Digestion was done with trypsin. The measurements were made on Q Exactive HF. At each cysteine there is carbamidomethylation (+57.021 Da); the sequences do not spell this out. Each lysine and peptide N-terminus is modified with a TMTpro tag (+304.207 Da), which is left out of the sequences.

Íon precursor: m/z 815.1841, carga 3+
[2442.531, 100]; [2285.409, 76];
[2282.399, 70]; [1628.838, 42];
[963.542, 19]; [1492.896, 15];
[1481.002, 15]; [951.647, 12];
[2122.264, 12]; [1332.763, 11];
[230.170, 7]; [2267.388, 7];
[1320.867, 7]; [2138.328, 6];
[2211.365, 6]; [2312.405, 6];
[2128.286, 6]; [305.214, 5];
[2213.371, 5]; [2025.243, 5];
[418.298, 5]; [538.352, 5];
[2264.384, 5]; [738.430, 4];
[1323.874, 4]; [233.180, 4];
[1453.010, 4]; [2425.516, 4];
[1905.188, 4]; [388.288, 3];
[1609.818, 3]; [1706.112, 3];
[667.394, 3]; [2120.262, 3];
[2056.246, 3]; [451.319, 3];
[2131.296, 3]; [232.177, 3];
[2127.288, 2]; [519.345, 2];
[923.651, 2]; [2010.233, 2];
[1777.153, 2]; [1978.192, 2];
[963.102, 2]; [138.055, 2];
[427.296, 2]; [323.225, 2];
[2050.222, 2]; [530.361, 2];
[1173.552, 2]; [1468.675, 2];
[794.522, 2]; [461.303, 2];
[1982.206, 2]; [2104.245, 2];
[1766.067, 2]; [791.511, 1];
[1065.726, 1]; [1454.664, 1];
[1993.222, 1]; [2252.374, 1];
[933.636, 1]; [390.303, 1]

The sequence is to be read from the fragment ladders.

A precursor at m/z 815.1841 with charge 3+ means a neutral mass of 2442.530 Da.

The y ladder begins at 19.018 (water plus a proton) and is read from the C-terminus:
y1 451.319: +432.301 = K(+304.21)
y2 538.352: +87.033 = S
y3 667.394: +129.042 = E
y4 738.430: +71.036 = A
y6 963.542: +225.112 = a gap consistent with P + Q
y8 1492.896: +529.354 = a gap consistent with K(+304.21) + P
Difference between MH+ and the last y ion: 950.64 = a gap, left open

b ions: N-terminus first, starting mass one proton (1.007):
b1 418.298: +417.291 = L/I with the terminal +304.21
b2 519.345: +101.047 = T
b3 951.647: +432.302 = K(+304.21)
b5 1481.002: +529.355 = a gap consistent with K(+304.21) + P
b7 1706.112: +225.110 = a gap consistent with P + Q
b8 1777.153: +71.041 = A
b10 1993.222: +216.069 = a gap consistent with D + T, or E + S
Interval from the last b ion to the full peptide (MH+ less H2O): 432.31 = K(+304.21)

Reading, N- to C-terminus: LTK<529.355><225.110>AESK (unresolved stretches are given as masses). Any L could be I.

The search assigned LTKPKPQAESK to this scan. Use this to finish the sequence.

- PK(tmtpro): calculated 529.355, observed 529.355
- PQ: calculated 225.111, observed 225.110
Whole peptide: calculated 2442.532 Da, measured 2442.530.

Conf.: 99%
Fragment ions: 305.214 [cleaved tag], 390.303 [a1], 418.298 [b1], 451.319 [y1], 519.345 [b2], 538.352 [y2], 667.394 [y3], 738.430 [y4], 923.651 [a3], 933.636 [b3-H2O], 951.647 [b3], 963.102 [y9++], 963.542 [y6], 1453.010 [a5], 1481.002 [b5], 1492.896 [y8], 1706.112 [b7], 1777.153 [b8], 1993.222 [b10]